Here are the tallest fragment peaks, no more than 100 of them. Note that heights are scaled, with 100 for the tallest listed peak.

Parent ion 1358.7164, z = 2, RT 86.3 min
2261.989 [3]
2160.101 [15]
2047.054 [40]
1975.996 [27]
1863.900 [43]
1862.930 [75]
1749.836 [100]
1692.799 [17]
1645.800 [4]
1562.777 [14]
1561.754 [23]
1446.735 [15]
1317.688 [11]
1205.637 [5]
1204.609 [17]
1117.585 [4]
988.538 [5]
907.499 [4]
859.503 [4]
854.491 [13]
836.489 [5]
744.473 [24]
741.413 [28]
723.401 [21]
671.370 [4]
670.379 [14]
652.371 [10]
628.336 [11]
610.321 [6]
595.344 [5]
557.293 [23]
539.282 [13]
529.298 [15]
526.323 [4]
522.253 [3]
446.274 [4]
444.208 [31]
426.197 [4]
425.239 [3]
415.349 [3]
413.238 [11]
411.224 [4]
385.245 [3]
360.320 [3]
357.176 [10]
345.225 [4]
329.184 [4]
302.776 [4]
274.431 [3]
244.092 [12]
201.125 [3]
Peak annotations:
- 345.225: y3+
- 446.274: y4+
- 744.473: y6+
- 859.503: y7+
- 988.538: y8+
- 1117.585: y9+
- 1204.609: y10+
- 1317.688: y11+
- 1446.735: y12+
- 1561.754: y13+
- 1692.799: y14+
- 1749.836: y15+
- 1862.930: y16+
- 1975.996: y17+
- 2047.054: y18+
- 2160.101: y19+
- 201.125: b2+
- 329.184: b3+
- 444.208: b4+
- 557.293: b5+
- 670.379: b6+
- 741.413: b7+
- 854.491: b8+
- 426.197: b4-H2O+
- 539.282: b5-H2O+
- 652.371: b6-H2O+
- 723.401: b7-H2O+
- 836.489: b8-H2O+
- 529.298: a5+
- 244.092: int QD
- 357.176: int LQD
- 385.245: int LTVA
- 413.238: int DIIA
Proposed sequence: SLQDIIAILGMDELSEEDK[Carbamidomethyl]LTVAR
Assignment confidence: 0.75
Other possibilities: other, 0.25
Precursor neutral mass: 2715.418 Da

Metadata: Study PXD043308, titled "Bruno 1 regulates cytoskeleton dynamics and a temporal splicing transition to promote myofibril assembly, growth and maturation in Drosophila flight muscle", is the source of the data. Taxonomy: Drosophila melanogaster. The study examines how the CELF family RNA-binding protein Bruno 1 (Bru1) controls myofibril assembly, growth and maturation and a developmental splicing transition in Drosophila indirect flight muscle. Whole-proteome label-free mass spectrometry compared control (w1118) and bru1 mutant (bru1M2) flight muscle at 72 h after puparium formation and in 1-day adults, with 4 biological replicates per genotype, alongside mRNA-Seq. Recorded for this sample: material: flight muscle. Peptides were produced with trypsin as the protease. Instrument and fragmentation method: Q Exactive HF, HCD.